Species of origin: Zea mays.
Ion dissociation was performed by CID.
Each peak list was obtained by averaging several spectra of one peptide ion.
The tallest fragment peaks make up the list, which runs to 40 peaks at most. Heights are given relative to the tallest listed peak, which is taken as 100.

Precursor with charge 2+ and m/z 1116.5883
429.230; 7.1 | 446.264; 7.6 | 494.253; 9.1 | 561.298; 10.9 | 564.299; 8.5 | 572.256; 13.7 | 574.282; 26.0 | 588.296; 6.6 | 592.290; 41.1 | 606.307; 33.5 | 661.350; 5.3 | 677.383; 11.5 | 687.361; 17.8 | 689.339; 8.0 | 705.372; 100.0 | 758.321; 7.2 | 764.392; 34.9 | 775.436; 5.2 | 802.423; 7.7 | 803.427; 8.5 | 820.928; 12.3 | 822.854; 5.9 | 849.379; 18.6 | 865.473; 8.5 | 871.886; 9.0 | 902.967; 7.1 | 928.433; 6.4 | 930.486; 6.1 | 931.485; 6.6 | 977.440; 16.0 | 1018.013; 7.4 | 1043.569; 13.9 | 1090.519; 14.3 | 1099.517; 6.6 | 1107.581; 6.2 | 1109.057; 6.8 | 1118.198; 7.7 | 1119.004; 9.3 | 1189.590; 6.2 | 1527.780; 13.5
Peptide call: VVETYLPGAIVLQC[Carbamidomethyl]GADSLAR [confident, 99%]
Mods: carbamidomethylation on C14
Elemental formula: C98H162N26O31S
Calculated monoisotopic mass: 2231.1620 Da
Order taken from the database: V1-T4, G15-A16, S18-R21
Assigned peaks: b4 = 429.230, y4 = 446.264, y5 = 561.298, a5 = 564.299, b5-H2O = 574.282, b5 = 592.290, a6 = 677.383, y13(2+) = 687.361, y7 = 689.339, b6 = 705.372, y15(2+) = 764.392, b7 = 802.423, y16(2+) = 820.928, y8 = 849.379, b9 = 930.486, b9 iso1 = 931.485, y9 = 977.440, b10 = 1043.569, y10 = 1090.519, prec-H2O(2+) = 1107.581, y11 = 1189.590, y15 = 1527.780